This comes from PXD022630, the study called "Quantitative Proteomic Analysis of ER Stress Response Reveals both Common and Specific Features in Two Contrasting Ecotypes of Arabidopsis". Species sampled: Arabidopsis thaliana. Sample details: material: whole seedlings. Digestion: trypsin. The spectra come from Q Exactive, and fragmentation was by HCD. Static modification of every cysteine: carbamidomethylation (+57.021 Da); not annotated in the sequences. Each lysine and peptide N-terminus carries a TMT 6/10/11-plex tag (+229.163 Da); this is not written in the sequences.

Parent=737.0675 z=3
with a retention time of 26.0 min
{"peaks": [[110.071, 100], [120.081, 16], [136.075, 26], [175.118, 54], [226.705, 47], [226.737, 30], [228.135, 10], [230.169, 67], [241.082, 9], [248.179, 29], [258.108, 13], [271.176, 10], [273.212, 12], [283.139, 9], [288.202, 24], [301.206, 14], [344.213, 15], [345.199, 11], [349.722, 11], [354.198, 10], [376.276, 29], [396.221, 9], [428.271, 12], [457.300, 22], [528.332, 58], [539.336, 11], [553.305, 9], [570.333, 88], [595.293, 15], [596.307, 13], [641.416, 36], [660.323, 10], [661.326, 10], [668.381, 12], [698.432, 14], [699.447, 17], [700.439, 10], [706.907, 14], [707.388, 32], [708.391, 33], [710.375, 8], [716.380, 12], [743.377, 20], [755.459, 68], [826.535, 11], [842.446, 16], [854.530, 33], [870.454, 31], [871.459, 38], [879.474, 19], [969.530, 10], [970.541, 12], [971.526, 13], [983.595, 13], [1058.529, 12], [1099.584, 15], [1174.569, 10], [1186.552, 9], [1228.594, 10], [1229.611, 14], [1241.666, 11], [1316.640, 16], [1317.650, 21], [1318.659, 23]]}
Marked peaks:
m/z 110.071: immonium H
m/z 136.075: immonium Y
m/z 175.118: y1
m/z 228.135: internal VQ
m/z 230.169: tag ion
m/z 258.108: internal QE
m/z 271.176: y2-NH3
m/z 283.139: internal PNA
m/z 288.202: y2
m/z 344.213: b1
m/z 354.198: y6++
m/z 396.221: internal PNAL
m/z 457.300: b2
m/z 528.332: b3
m/z 553.305: y5-NH3
m/z 570.333: y5
m/z 641.416: b4
m/z 698.432: b5
m/z 707.388: y6
m/z 755.459: b6
m/z 826.535: a7
m/z 854.530: b7
m/z 870.454: y7
m/z 969.530: y8
m/z 970.541: y8 13C
Assignment: NIAIGGVQEEVYHPNALR
How sure: near certain, 99%
Modifications: only the fixed ones | Backbone bonds with an ion: 13 of 17 | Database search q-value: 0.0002 | Taxon: Arabidopsis thaliana | Observed mass: 2208.181 Da